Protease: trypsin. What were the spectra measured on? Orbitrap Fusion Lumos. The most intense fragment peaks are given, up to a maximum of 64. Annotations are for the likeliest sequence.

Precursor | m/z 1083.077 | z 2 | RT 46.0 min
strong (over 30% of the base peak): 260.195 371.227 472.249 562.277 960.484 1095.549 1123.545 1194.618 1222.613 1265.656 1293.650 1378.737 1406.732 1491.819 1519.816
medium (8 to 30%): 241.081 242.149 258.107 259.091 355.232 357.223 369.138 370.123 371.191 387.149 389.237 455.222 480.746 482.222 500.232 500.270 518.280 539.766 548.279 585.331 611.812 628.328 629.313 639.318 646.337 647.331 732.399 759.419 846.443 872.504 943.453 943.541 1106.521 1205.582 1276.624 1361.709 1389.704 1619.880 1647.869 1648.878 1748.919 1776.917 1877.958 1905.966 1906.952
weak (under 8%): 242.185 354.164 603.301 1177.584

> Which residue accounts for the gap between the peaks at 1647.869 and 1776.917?
The interval measures 129.048 and matches glutamate (E), residue mass 129.043.

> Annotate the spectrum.
260.20 -> y2 +LK; 389.24 -> y3 +E; 518.28 -> y4 +E; 646.34 -> y5 +Q; 759.42 -> y6 +L; 872.50 -> y7 +L; 943.54 -> y8 +A; 357.22 -> b3 +RSI; 472.25 -> b4 +D; 585.33 -> b5 +I; 732.40 -> b6 +F; 846.44 -> b7 +N; 960.48 -> b8 +N; 1123.55 -> b9 +Y; 562.28 -> b9^2+; 1222.61 -> b10 +V; 611.81 -> b10^2+; 1293.65 -> b11 +A; 647.33 -> b11^2+; 1406.73 -> b12 +L; 1519.82 -> b13 +L; 1647.87 -> b14 +Q; 1776.92 -> b15 +E; 1905.97 -> b16 +E; 242.19 -> y2-18; 371.23 -> y3-18; 500.27 -> y4-18; 628.33 -> y5-18; 629.31 -> y5-17; 455.22 -> b4-17; 943.45 -> b8-17; 1106.52 -> b9-17; 1205.58 -> b10-17; 603.30 -> b10-17^2+; 1276.62 -> b11-17; 1389.70 -> b12-17; 1095.55 -> a9; 1194.62 -> a10; 1265.66 -> a11; 1378.74 -> a12; 1491.82 -> a13; 1619.88 -> a14; 1748.92 -> a15; 1877.96 -> a16; 241.08 -> int EE-18; 242.15 -> int LQ; 258.11 -> int QE; 259.09 -> int EE; 355.23 -> int LLQ; 369.14 -> int QEE-18; 371.19 -> int LQE; 387.15 -> int QEE; 500.23 -> int LQEE; 1648.88 -> b14 isotope

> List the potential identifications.
RSIDIFNNYVALLQEELK [99%]

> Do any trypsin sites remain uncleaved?
1; cleavage was missed after R1.